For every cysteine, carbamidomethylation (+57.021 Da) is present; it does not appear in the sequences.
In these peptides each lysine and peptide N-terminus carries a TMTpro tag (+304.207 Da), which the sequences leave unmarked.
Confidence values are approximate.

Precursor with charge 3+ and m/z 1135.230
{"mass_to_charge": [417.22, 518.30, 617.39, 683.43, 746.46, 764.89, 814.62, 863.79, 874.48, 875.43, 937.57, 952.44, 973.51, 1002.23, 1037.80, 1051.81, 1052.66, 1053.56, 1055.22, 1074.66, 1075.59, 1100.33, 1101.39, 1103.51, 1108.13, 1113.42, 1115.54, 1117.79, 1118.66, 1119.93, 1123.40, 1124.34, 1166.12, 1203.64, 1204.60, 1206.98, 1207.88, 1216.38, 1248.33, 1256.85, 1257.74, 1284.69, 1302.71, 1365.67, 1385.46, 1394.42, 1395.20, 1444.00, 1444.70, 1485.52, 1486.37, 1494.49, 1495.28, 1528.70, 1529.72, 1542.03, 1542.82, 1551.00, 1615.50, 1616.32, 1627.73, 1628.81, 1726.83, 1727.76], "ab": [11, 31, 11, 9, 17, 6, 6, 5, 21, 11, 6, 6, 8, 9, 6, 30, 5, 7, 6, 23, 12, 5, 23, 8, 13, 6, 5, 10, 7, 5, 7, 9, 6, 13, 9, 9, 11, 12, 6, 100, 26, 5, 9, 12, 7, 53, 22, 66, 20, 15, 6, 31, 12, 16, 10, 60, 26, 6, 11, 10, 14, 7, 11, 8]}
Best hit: EM(+15.99)QDQGENLYVVM(+15.99)EVVETVQEVTLER
Posterior probability: 0.99
Calculated monoisotopic mass: 3402.6495 Da; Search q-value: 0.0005; Source protein: Gasdermin-A (GSDMA, Q96QA5); Residues: 142-167; Neutral mass: 3402.668 Da; Stretches of unproven order: E1-Q5, G6-L9
Assigned peaks: y3+ = 417.22; y4+ = 518.30; y5+ = 617.39; y6+ = 746.46; y7+ = 874.48; y8+ = 973.51; y9+ = 1074.66; y10+ = 1203.64; y11+ = 1302.71; b5+ = 952.44; b9+ = 1365.67; b9++ = 683.43; b10+ = 1528.70; b10++ = 764.89; b11+ = 1627.73; b12+ = 1726.83; b13++ = 937.57; b14++ = 1002.23; b15++ = 1051.81; b16++ = 1101.39; b18++ = 1216.38; b21++ = 1394.42; b22++ = 1444.00; b23++ = 1494.49; b24++ = 1551.00; b25++ = 1615.50; y11-H2O+ = 1284.69; b18-H2O++ = 1206.98; b19-H2O++ = 1256.85; b24-H2O++ = 1542.03; y25++ or b23-H2O++ = 1485.52; y7+ isotope = 875.43; y9+ isotope = 1075.59; y10+ isotope = 1204.60; b10+ isotope = 1529.72; b11+ isotope = 1628.81; b12+ isotope = 1727.76

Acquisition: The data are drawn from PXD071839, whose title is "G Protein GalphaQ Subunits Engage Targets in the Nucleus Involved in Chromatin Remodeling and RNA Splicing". Sample from Homo sapiens. Biotin labeling (500 µM, 1 h), streptavidin pulldown, on-bead trypsin digestion, TMT10plex labeling, high-pH reversed-phase fractionation into 8 fractions; nano-LC C18 on Orbitrap Fusion with multinotch SPS-MS3; Proteome Discoverer 2.4. Experimental condition: strain: HEK293A; material: cells; extract: streptavidin pulldown of biotinylated proteins; multiplexed conditions: Galphaq(Q209L)-TurboID, Galphaq(wild type)-TurboID, TurboID-CaaX control. For digestion, trypsin was used. Acquisition details: instrument Orbitrap Fusion, fragmentation CID. Fragment m/z values are accurate only to about 0.5.